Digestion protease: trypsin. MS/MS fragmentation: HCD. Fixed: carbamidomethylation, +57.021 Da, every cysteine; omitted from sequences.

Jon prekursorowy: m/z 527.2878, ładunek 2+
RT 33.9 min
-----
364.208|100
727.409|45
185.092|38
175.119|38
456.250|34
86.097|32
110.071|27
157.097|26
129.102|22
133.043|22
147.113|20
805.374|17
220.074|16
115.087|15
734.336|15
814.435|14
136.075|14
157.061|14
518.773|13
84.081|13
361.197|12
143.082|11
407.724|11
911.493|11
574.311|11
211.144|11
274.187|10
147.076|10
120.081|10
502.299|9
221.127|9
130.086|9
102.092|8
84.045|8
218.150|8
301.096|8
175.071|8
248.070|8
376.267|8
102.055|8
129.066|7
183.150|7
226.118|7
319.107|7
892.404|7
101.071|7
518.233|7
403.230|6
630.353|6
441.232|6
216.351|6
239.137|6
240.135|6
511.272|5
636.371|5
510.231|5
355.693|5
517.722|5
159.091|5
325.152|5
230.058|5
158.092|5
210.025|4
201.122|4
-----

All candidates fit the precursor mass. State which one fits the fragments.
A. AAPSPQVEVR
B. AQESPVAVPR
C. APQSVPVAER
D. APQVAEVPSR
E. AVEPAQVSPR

Answer: A
Matched b and y ions per candidate: 13 for A, 1 for B, 1 for C, 1 for D and 1 for E.

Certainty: confident
Peaks accounted for: {"y6^2": 364.208, "y6": 727.409, "y1": 175.119, "y8^2": 456.250, "a2": 115.087, "y7": 814.435, "prec-NH3^2": 518.773, "b2": 143.082, "y7^2": 407.724, "y8": 911.493, "y2": 274.187, "y4": 502.299, "E-H2O immonium": 84.045, "E immonium": 102.055, "Q immonium": 101.071, "y3": 403.230, "y5": 630.353, "b3": 240.135, "y6-NH3^2": 355.693, "y1-NH3": 158.092}